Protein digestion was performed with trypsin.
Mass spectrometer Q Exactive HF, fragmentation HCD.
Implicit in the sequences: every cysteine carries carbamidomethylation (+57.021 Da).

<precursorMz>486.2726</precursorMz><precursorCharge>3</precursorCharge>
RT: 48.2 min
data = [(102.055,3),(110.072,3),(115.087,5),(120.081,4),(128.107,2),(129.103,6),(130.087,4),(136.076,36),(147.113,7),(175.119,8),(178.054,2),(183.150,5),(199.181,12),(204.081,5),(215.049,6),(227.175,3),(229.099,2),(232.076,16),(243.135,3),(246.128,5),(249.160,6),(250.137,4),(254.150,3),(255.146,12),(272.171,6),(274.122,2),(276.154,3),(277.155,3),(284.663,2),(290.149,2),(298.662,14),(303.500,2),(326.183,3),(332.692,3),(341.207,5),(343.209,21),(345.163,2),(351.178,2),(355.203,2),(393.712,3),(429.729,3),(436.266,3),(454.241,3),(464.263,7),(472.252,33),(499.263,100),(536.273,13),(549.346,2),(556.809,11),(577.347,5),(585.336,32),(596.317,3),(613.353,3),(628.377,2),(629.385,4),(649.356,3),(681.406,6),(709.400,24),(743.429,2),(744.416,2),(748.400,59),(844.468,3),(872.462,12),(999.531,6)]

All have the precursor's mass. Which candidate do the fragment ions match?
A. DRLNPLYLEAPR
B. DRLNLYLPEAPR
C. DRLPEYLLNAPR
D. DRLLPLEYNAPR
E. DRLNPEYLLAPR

DRLNPLYLEAPR, option A.

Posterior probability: 0.99
Marked peaks: 102.055 is immonium E; 136.076 is immonium Y; 175.119 is y1; 243.135 is LE internal; 249.160 is LY-CO internal; 250.137 is b4 2+; 255.146 is y2-NH3; 272.171 is y2; 277.155 is LY internal; 290.149 is b5-NH3 2+; 298.662 is b5 2+; 326.183 is y3-NH3; 343.209 is y3; 355.203 is b6 2+; 454.241 is y4-H2O; 472.252 is y4; 499.263 is b4; 585.336 is y5; 596.317 is b5; 681.406 is a6; 709.400 is b6; 748.400 is y6; 844.468 is a7; 872.462 is b7